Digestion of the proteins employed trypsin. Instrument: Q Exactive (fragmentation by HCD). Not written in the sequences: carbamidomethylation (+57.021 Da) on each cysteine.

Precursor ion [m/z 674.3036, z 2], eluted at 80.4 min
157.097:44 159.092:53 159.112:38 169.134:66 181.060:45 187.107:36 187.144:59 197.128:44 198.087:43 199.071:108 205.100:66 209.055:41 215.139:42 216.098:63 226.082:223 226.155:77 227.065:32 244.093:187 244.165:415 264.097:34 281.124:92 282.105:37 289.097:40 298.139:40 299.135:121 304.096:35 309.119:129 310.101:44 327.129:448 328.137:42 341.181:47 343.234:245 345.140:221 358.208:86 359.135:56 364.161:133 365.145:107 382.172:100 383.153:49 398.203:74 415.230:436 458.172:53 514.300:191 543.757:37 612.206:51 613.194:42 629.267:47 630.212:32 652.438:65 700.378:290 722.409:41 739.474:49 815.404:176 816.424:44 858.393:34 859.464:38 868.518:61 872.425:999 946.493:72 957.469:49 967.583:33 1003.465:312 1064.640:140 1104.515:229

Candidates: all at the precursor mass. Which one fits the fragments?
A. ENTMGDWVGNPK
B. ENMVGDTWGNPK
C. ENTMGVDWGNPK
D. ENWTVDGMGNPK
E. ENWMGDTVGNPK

The answer is A, ENTMGDWVGNPK.

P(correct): 0.99
Fragment ions:
ion	m/z
int VG	157.097
immonium W	159.092
a2	216.098
b2-H2O	226.082
y2-H2O	226.155
b2-NH3	227.065
b2	244.093
y2	244.165
int MGD	304.096
b3-H2O	327.129
y3-NH3	341.181
b3	345.140
y3	358.208
int GDW	359.135
y4-NH3	398.203
y4	415.230
b4-H2O	458.172
y5	514.300
y10-H2O++	543.757
y6	700.378
y7	815.404
y8	872.425
y9	1003.465
y10	1104.515